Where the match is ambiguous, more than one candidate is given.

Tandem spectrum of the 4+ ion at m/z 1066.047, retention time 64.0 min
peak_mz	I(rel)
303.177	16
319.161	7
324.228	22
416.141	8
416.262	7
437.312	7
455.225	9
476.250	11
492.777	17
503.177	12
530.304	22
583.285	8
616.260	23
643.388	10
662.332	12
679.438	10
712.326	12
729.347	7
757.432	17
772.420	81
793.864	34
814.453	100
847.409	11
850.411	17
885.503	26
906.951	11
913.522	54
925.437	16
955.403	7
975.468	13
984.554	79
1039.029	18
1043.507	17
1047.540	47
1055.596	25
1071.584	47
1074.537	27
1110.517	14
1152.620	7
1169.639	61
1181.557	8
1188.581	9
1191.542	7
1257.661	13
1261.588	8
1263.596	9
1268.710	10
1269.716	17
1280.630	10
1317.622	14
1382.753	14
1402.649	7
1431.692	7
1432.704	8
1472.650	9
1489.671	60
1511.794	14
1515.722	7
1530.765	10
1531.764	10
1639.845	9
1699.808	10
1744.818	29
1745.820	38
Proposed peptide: IYAQWGQQVNEGDPILLLEPTQQQENVNAAVGNLNIQR, 99%
PTMs: none | Chemical formula: C186H294N54O61 | Monoisotopic mass: 4260.1563 Da | Explained intensity: 59% | Backbone bonds with an ion: 24 of 37 | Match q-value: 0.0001 | Protein: Sll0180 protein (sll0180, Q55776) | Precursor neutral mass: 4260.159 Da | Residues whose order the peaks leave open: I1-Q4, G6-Q7, G12-D13, P14-I15, L16-E19, P20-Q23, Q37-R38
Interpreted peaks: 303.177 (y2) | 324.228 (internal-PIL) | 416.141 (internal-NEGD) | 416.262 (y3) | 437.312 (internal-PILL) | 455.225 (internal-PTQQ) | 476.250 (b4) | 530.304 (y4) | 583.285 (internal-PTQQQ) | 643.388 (y5) | 662.332 (b5) | 679.438 (internal-PILLLE) | 712.326 (internal-PTQQQE) | 757.432 (y6) | 814.453 (y7) | 847.409 (b7) | 913.522 (y8) | 975.468 (b8) | 984.554 (y9) | 1039.029 (y19-NH3^2) | 1047.540 (y19^2) | 1055.596 (y10) | 1074.537 (b9) | 1152.620 (y11-NH3) | 1169.639 (y11) | 1188.581 (b10) | 1268.710 (y12) | 1317.622 (b11) | 1382.753 (y13) | 1472.650 (b13-NH3) | 1489.671 (b13) | 1511.794 (y14) | 1639.845 (y15) | 1699.808 (b15)

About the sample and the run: This sample is of Synechocystis sp. PCC 6803 substr. GT-I origin. Experimental condition: strain: PCC 6803 substrain GT-I; material: cells; medium: BG-11; setting: turbidostat photobioreactor, artificial day-night light regime, 7% CO2. The peptides come from proteins digested with trypsin. Acquisition: HCD on Q Exactive HF.